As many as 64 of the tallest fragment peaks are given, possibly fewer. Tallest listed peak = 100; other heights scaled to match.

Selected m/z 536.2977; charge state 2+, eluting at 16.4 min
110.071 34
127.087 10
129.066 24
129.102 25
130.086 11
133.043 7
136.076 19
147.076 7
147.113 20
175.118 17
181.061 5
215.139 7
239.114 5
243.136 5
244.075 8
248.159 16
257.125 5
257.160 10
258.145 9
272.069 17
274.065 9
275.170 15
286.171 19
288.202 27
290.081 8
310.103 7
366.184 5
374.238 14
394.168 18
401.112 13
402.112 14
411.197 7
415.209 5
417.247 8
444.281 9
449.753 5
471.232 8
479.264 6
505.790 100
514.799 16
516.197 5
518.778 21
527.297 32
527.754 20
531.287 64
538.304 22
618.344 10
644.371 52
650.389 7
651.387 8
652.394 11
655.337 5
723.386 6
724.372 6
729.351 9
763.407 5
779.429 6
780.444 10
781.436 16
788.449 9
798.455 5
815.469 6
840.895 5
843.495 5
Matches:
#1 QGAK[+43.0058]INEIR | strong
Modifications: carbamylation on K4
Molecular formula: C44H78N16O15
Calculated monoisotopic mass: 1070.5833 Da
Error: -2.2 ppm
Matched intensity: 24%
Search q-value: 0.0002
Residues whose order the peaks leave open: Q1-A3
Explained peaks: y4+ 531.29 | y5+ 644.37 | precursor-H2O++ 527.30 | y2+ 288.20 | y1+ 175.12 | y3+ 417.25 | b4-NH3+ 411.20 | y6+ 815.47 | b3+ 257.13 | b3-H2O+ 239.11

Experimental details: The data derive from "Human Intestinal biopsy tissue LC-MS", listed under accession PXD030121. The analysed material came from Homo sapiens. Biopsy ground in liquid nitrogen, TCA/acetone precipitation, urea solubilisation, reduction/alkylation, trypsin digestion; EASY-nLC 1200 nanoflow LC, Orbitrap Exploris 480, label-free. The sample: material: colon biopsy tissue; clinical group: severe ulcerative colitis; treatment: none (no infliximab history). Digestion: trypsin. Run on Orbitrap Exploris 480, fragmented with HCD.